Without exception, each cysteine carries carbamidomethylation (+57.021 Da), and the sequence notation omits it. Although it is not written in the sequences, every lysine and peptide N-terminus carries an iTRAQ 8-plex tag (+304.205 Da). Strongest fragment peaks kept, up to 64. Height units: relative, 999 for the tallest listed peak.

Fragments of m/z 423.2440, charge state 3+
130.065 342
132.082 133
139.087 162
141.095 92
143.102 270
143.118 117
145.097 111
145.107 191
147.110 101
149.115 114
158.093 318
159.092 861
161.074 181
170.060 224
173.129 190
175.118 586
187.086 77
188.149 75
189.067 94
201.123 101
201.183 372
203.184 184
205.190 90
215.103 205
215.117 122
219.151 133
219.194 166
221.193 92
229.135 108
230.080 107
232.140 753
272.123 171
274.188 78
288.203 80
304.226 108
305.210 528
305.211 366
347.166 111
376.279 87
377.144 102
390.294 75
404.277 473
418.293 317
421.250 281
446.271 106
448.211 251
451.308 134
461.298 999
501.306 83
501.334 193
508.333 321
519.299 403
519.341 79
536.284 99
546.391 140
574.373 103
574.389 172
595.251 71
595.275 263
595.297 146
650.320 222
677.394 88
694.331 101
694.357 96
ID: VGIVFTDGR
P(correct): 80%
Other contenders: VGLVFTDGR [15%]
Mass alone cannot separate the I and L versions.
Fragment annotation for the first candidate: 175.118: y_1; 232.140: y_2; 347.166: y_3; 448.211: y_4; 595.275: y_5; 694.357: y_6; 404.277: b_1; 461.298: b_2; 574.389: b_3; 158.093: y_1-NH3; 215.117: y_2-NH3; 376.279: a_1; 546.391: a_3; 305.211: intact tag

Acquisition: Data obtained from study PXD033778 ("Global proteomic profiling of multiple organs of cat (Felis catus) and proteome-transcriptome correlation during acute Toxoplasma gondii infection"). In terms of species, the sample is from Felis catus. Protease used: trypsin. MS/MS acquired on TripleTOF 5600.